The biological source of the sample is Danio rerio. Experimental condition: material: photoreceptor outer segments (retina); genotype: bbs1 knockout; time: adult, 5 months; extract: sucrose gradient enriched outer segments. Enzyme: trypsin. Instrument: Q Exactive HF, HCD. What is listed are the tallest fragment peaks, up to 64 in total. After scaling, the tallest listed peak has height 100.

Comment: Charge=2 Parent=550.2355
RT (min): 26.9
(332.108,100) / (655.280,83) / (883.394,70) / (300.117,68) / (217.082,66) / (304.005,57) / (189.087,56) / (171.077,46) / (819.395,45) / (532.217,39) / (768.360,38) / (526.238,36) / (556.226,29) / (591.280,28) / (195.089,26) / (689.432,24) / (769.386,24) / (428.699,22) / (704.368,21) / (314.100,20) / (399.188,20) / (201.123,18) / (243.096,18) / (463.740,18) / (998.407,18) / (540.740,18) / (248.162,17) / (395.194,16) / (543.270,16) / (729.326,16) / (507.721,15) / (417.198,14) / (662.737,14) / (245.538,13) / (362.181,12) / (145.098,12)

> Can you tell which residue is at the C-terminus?
It is lysine (K).

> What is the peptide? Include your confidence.
TDDIEMM[Oxidation]TK (confidence 0.95)

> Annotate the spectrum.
{"y2": 248.162, "y3": 395.194, "y4": 526.238, "y5": 655.280, "y6": 768.360, "y7": 883.394, "y8": 998.407, "b2": 217.082, "b3": 332.108, "y5-64": 591.280, "y6-64": 704.368, "y7-64": 819.395, "b3-18": 314.100, "b5-18": 556.226, "a2": 189.087}